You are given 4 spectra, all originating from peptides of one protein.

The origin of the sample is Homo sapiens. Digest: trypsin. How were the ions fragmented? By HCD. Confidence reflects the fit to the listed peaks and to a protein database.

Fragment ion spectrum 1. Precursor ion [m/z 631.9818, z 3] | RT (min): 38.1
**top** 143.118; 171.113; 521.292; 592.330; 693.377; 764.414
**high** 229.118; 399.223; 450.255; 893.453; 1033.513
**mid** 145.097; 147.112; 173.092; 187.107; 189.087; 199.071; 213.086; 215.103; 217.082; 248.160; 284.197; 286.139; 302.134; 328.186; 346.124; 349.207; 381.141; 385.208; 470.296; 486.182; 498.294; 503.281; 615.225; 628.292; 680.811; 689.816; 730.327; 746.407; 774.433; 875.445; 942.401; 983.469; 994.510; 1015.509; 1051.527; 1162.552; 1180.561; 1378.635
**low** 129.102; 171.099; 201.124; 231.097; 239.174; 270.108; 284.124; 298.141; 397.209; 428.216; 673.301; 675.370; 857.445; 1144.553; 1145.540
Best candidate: AVLDVSEEGTEATAATTTK
Probability correct: 0.99
Runners-up: none
Annotated peaks: 147.112 -> y1+, 248.160 -> y2+, 349.207 -> y3+, 450.255 -> y4+, 521.292 -> y5+, 592.330 -> y6+, 693.377 -> y7+, 764.414 -> y8+, 893.453 -> y9+, 994.510 -> y10+, 1051.527 -> y11+, 1180.561 -> y12+, 171.113 -> b2+, 284.197 -> b3+, 399.223 -> b4+, 498.294 -> b5+, 129.102 -> y1-H2O+, 503.281 -> y5-H2O+, 675.370 -> y7-H2O+, 746.407 -> y8-H2O+, 875.445 -> y9-H2O+, 1033.513 -> y11-H2O+, 1162.552 -> y12-H2O+, 1378.635 -> y14-H2O+, 689.816 -> y14-H2O++, 983.469 -> b10-H2O+, 143.118 -> a2+, 470.296 -> a5+, 145.097 -> internal-AT-CO, 173.092 -> internal-AT, 187.107 -> internal-VS, 189.087 -> internal-SE-CO, 199.071 -> internal-SE-H2O, 201.124 -> internal-LD-CO, 213.086 -> internal-TE-H2O, 215.103 -> internal-DV, 217.082 -> internal-SE, 229.118 -> internal-LD, 231.097 -> internal-TE, 284.124 -> internal-DVS-H2O, 302.134 -> internal-DVS, 328.186 -> internal-VLD, 346.124 -> internal-SEE

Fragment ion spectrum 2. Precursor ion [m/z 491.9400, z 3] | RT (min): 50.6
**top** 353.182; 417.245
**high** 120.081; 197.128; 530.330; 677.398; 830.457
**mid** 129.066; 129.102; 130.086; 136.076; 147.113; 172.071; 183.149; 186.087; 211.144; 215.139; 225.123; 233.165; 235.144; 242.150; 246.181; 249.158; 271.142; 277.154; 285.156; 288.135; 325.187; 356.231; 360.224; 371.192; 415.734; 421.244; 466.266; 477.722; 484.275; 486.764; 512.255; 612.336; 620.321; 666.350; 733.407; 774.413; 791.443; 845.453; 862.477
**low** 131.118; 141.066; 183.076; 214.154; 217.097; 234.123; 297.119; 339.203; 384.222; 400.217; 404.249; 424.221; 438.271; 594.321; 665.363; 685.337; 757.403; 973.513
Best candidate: ELQLQANFLGNVK
Probability correct: 0.99
Runners-up: none
Annotated peaks: 147.113 -> y1+, 246.181 -> y2+, 360.224 -> y3+, 417.245 -> y4+, 530.330 -> y5+, 677.398 -> y6+, 339.203 -> y6++, 791.443 -> y7+, 862.477 -> y8+, 371.192 -> b3+, 484.275 -> b4+, 612.336 -> b5+, 129.102 -> y1-H2O+, 130.086 -> y1-NH3+, 400.217 -> y4-NH3+, 774.413 -> y7-NH3+, 845.453 -> y8-NH3+, 973.513 -> y9-NH3+, 225.123 -> b2-H2O+, 353.182 -> b3-H2O+, 466.266 -> b4-H2O+, 594.321 -> b5-H2O+, 665.363 -> b6-H2O+, 666.350 -> b6-NH3+, 215.139 -> a2+, 172.071 -> internal-GN, 186.087 -> internal-AN, 214.154 -> internal-LQ-CO, 242.150 -> internal-LQ, 271.142 -> internal-GNV, 285.156 -> internal-LGN, 384.222 -> internal-LGNV, 120.081 -> F immonium

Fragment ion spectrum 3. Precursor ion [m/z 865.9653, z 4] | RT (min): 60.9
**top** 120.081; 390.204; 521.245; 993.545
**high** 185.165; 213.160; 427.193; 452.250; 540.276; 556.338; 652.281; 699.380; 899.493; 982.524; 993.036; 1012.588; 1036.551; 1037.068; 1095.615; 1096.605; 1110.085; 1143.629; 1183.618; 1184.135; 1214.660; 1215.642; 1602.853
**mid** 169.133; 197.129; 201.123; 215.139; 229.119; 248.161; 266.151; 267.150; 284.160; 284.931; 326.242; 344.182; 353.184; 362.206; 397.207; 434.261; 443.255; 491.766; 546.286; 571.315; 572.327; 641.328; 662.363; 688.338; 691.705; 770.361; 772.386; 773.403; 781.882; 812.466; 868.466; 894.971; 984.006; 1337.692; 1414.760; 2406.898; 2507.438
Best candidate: LVLETPSQNIFFSPVSVSTSLAMLSLGAHSVTK
Probability correct: 0.99
Runners-up: none
Annotated peaks: 248.161 -> y2+, 434.261 -> y4+, 571.315 -> y5+, 699.380 -> y7+, 812.466 -> y8+, 899.493 -> y9+, 1012.588 -> y10+, 1143.629 -> y11+, 1214.660 -> y12+, 443.255 -> y13+++, 1414.760 -> y14+, 1602.853 -> y16+, 894.971 -> y18++, 993.036 -> y20++, 662.363 -> y20+++, 1036.551 -> y21++, 1110.085 -> y22++, 1183.618 -> y23++, 213.160 -> b2+, 326.242 -> b3+, 556.338 -> b5+, 868.466 -> b8+, 982.524 -> b9+, 1095.615 -> b10+, 185.165 -> a2+, 169.133 -> internal-PV-CO, 197.129 -> internal-PV, 201.123 -> internal-SL, 266.151 -> internal-SPV-H2O, 284.160 -> internal-SPV, 344.182 -> internal-LET, 427.193 -> internal-PSQN, 540.276 -> internal-PSQNI, 120.081 -> F immonium, 993.545 -> y20++ iso1

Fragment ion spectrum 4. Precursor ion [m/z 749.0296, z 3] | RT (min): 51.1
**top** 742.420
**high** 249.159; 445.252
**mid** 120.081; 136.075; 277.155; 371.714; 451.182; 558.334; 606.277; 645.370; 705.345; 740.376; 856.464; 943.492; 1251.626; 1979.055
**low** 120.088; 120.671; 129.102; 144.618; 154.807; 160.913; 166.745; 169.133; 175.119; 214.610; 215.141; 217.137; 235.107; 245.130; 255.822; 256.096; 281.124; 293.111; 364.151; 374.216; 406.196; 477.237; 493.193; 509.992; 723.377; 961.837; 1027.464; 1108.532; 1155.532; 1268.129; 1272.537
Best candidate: LYEAEVFSTDFSNPSIAQAR
Probability correct: 0.99
Runners-up: none
Annotated peaks: 175.119 -> y1+, 374.216 -> y3+, 445.252 -> y4+, 558.334 -> y5+, 645.370 -> y6+, 742.420 -> y7+, 371.714 -> y7++, 856.464 -> y8+, 943.492 -> y9+, 277.155 -> b2+, 406.196 -> b3+, 477.237 -> b4+, 606.277 -> b5+, 705.345 -> b6+, 1155.532 -> b10+, 249.159 -> a2+, 235.107 -> internal-FS, 293.111 -> internal-YE, 364.151 -> internal-YEA, 451.182 -> internal-FSTD, 493.193 -> internal-YEAE, 120.081 -> F immonium, 136.075 -> Y immonium

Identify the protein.
Serpin A9 (SERPINA9, Q86WD7).

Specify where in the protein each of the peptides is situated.
LVLETPSQNIFFSPVSVSTSLAMLSLGAHSVTK (59-91), ELQLQANFLGNVK (141-153), LYEAEVFSTDFSNPSIAQAR (155-174), AVLDVSEEGTEATAATTTK (355-373).

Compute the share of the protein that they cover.
85 of 417 residues covered (20%).